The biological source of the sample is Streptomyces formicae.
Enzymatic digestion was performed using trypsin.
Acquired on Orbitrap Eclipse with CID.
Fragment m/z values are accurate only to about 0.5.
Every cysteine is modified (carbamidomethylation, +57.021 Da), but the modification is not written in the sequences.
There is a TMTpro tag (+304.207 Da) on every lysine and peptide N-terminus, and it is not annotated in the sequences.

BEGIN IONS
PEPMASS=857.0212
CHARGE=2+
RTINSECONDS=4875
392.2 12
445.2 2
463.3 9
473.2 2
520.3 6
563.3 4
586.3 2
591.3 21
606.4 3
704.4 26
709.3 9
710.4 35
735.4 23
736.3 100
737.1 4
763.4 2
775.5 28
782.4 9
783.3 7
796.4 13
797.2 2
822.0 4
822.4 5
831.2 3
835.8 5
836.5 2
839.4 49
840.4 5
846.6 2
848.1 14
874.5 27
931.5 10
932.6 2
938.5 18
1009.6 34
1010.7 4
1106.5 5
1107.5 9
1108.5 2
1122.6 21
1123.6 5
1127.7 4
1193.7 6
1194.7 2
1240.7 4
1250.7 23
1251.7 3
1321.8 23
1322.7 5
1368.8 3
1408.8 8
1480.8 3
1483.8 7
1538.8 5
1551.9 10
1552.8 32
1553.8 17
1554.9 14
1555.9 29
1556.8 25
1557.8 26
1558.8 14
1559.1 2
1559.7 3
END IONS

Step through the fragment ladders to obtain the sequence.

A precursor at m/z 857.0212 with charge 2+ means a neutral mass of 1712.028 Da.

We read the y series from the C-terminus, starting from water plus a proton (19.018):
y? 473.2: +454.2 = an open gap
y? 586.3: +113.1 = L/I
y? 782.4: +196.1 = a gap consistent with P + V
y? 839.4: +57.0 = G
y? 938.5: +99.1 = V
y? 1009.6: +71.1 = A
y? 1122.6: +113.0 = L/I
y? 1193.7: +71.1 = A
y? 1250.7: +57.0 = G
y? 1321.8: +71.1 = A
From the last y ion to the intact peptide (MH+): 391.2 = S with the terminal +304.21

b ions read from the N-terminal end; the starting point is a proton (1.007):
b1 392.2: +391.2 = S with the terminal +304.21
b2 463.3: +71.1 = A
b3 520.3: +57.0 = G
b4 591.3: +71.0 = A
b5 704.4: +113.1 = L/I
b6 775.5: +71.1 = A
b7 874.5: +99.0 = V
b8 931.5: +57.0 = G
b10 1127.7: +196.2 = a gap consistent with P + V
b11 1240.7: +113.0 = L/I
b12 1368.8: +128.1 = Q
b14 1538.8: +170.0 = a gap consistent with A + V, or G + L/I
From: last b ion; to: whole peptide (MH+ - H2O); difference: 156.2 = R

These singly charged ions give only part of the sequence: SAGALAVG[gap 196.2]LQ[gap 170.0]R. Read L as L or I.

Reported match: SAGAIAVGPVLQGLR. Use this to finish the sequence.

196.2 Da is PV, whose residues add up to 196.121.
170.0 Da is GL, whose residues add up to 170.106.
The whole peptide comes to 1712.027 Da, against 1712.028 measured.

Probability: 0.99
Fragment ions:
m/z 392.2: b1
m/z 445.2: b2-H2O
m/z 463.3: b2
m/z 473.2: y4
m/z 520.3: b3
m/z 563.3: a4
m/z 586.3: y5
m/z 591.3: b4
m/z 704.4: b5
m/z 775.5: b6
m/z 782.4: y7
m/z 822.4: y8-NH3
m/z 839.4: y8
m/z 840.4: y8 13C
m/z 846.6: a7
m/z 848.1: prec-H2O 2+
m/z 874.5: b7
m/z 931.5: b8
m/z 932.6: b8 13C
m/z 938.5: y9
m/z 1009.6: y10
m/z 1122.6: y11
m/z 1123.6: y11 13C
m/z 1127.7: b10
m/z 1193.7: y12
m/z 1194.7: y12 13C
m/z 1240.7: b11
m/z 1250.7: y13
m/z 1251.7: y13 13C
m/z 1321.8: y14
m/z 1322.7: y14 13C
m/z 1368.8: b12
m/z 1408.8: b13-NH3
m/z 1538.8: b14